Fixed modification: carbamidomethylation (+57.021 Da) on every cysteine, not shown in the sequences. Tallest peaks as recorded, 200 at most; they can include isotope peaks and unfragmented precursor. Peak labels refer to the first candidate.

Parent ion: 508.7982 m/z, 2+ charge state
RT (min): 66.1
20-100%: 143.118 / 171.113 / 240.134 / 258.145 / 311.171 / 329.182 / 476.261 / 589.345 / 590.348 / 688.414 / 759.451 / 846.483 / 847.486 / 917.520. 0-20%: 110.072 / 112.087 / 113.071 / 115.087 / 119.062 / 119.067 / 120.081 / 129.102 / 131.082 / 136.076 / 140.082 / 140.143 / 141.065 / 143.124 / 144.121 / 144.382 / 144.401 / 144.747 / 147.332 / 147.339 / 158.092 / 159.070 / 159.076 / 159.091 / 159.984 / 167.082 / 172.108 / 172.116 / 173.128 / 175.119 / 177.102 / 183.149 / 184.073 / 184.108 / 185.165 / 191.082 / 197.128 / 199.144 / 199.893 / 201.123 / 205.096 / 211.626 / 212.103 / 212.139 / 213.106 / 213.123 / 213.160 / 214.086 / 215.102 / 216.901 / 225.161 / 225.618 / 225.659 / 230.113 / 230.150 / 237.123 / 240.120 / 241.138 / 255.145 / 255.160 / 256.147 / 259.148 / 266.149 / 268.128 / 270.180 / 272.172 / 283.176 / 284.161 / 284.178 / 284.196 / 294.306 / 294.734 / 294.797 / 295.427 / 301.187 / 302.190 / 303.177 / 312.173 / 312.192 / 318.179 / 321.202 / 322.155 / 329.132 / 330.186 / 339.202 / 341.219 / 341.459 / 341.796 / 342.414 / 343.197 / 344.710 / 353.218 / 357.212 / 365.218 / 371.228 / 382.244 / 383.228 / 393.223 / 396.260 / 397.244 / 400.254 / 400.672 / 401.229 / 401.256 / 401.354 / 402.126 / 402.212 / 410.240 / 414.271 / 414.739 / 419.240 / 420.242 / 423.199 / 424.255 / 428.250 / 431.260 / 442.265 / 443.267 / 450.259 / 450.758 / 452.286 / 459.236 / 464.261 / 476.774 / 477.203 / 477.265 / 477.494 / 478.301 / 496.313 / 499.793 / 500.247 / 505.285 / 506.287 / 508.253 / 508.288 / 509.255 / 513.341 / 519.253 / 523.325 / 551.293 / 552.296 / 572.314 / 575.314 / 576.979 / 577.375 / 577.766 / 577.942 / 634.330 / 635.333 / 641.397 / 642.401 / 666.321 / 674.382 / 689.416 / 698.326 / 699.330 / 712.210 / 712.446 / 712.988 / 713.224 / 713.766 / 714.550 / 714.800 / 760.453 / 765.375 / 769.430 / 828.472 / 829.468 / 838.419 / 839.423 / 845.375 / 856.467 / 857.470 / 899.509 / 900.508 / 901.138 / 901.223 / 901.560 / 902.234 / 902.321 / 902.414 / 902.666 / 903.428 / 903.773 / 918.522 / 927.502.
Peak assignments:
ion	m/z
y1	175.12
y2	272.17
y3	419.24
y4	476.26
y5	589.35
y6	688.41
y6^2	344.71
y7	759.45
y8	846.48
y9	917.52
b2	171.11
b3	258.15
b4	329.18
b5	428.25
y1-NH3	158.09
y2-NH3	255.15
y3-H2O	401.23
y3-NH3	402.21
y4-NH3	459.24
y5-NH3	572.31
y8-H2O	828.47
y8-H2O^2	414.74
y9-H2O	899.51
y9-H2O^2	450.26
b3-H2O	240.13
b4-H2O	311.17
b5-H2O	410.24
b6-H2O	523.33
a2	143.12
a3	230.15
a4	301.19
a5	400.25
precursor-H2O^2	499.79
int. AS-CO	131.08
int. AS-H2O	141.07
int. AS	159.08
int. GF-CO	177.10
int. VL-CO	185.17
int. GF	205.10
int. ASA-H2O	212.10
int. VL	213.16
int. ASA	230.11
int. VLG	270.18
int. AVL	284.20
int. LGF	318.18
int. AVLG	341.22
int. SAVL	371.23
imm. R-NH3	112.09
imm. F	120.08
a2+i	144.12
b2+i	172.12
int. ASA-H2O+i	213.11
b3-H2O+i	241.14
y2-NH3+i	256.15
b3+i	259.15
a4+i	302.19
b4-H2O+i	312.17
b4+i	330.19
a5+i	401.26
y3+i	420.24
y9-H2O^2+i	450.76
y4+i	477.27
y5+i	590.35
y6+i	689.42
y7+i	760.45
y8-H2O+i	829.47
y8+i	847.49
y9-H2O+i	900.51
y9+i	918.52
Peptide call: VASAVLGFPR
P(correct): 99%
Molecular formula: C47H77N13O12 | Theoretical neutral mass: 1015.5815 Da | Precursor error: +0.4 ppm | Bond coverage: 9 of 9 | Protein match: 5-methyltetrahydropteroyltriglutamate--homocysteine S-methyltransferase (A0A0F7SQW7) | Position in protein: 2-11 | Measured neutral mass: 1015.582 Da

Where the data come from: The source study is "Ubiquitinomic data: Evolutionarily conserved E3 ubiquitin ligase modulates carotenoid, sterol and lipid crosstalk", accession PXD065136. This sample is of Phaffia rhodozyma origin. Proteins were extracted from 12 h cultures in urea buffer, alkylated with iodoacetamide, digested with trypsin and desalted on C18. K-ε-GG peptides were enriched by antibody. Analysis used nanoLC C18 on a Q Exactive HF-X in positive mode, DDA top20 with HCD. The sample: strain: CBS 6938; material: cells; time: 12 h culture; extract: K-ε-GG ubiquitin remnant peptide enrichment. Protein digestion was performed with trypsin. Spectra were acquired by HCD fragmentation; the instrument was Q Exactive HF-X.